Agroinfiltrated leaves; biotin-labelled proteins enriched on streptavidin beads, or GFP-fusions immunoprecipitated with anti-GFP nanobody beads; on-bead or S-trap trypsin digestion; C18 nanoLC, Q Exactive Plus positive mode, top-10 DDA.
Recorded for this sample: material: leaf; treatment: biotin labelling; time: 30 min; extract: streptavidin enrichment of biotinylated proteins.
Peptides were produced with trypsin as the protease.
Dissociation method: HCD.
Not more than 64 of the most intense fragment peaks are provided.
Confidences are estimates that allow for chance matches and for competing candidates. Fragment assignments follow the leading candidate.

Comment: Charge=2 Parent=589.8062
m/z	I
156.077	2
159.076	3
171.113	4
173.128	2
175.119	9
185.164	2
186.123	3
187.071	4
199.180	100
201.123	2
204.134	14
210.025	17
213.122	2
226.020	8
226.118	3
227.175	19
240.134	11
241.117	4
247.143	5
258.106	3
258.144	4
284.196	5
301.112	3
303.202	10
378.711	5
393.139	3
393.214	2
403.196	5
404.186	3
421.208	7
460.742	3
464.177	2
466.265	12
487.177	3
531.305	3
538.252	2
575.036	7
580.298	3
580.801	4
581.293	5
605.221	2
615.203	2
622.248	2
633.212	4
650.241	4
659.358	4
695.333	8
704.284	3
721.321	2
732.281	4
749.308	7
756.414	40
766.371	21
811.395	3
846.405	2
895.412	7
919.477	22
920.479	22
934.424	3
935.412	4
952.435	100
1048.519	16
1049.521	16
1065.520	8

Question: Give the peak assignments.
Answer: 204.13 y2, 303.20 y3, 466.27 y4, 581.29 y5, 695.33 y6, 766.37 y7, 895.41 y8, 952.44 y9, 1065.52 y10, 227.18 b2, 284.20 b3, 186.12 y2-H2O, 934.42 y9-H2O, 935.41 y9-NH3, 199.18 a2, 580.80 parent-H2O 2+, 159.08 GE-CO internal, 171.11 IG internal, 187.07 GE internal, 258.11 GEA internal, 301.11 AND internal, 393.14 NDY internal, 464.18 ANDY internal

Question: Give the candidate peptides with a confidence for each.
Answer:
- LIGEANDYVGK | high